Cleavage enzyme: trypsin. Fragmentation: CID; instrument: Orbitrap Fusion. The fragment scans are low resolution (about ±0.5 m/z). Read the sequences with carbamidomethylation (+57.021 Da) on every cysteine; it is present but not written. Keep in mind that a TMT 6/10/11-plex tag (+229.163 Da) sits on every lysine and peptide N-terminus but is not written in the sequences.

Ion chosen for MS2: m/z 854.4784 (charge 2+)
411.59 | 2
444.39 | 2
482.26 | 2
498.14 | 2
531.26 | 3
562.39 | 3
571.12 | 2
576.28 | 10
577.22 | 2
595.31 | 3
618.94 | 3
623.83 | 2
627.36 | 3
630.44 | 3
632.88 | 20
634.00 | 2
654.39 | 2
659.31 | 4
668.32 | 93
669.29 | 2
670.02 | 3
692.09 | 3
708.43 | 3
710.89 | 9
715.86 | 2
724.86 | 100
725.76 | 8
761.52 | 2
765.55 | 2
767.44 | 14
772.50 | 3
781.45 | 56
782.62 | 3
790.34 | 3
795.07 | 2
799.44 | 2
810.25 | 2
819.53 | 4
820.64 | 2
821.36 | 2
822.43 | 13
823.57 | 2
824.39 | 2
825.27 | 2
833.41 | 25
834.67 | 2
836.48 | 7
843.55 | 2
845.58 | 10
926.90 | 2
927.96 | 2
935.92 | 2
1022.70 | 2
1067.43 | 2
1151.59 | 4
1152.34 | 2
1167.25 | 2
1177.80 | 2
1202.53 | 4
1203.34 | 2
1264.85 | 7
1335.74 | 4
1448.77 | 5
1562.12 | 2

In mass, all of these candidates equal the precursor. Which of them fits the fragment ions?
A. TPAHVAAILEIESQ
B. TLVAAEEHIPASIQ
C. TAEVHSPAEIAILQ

The answer is C. Count of matched b and y ions: 2 for A, 8 for B and 16 for C.

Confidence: firm
Fragment matches: 444.39 [y4] | 531.26 [b3] | 576.28 [b9^2] | 630.44 [b4] | 632.88 [b10^2] | 668.32 [b11^2 or y6-18] | 724.86 [b12^2] | 767.44 [b5] | 781.45 [b13^2] | 845.58 [parent-18^2] | 1151.59 [b9] | 1335.74 [b11] | 1448.77 [b12]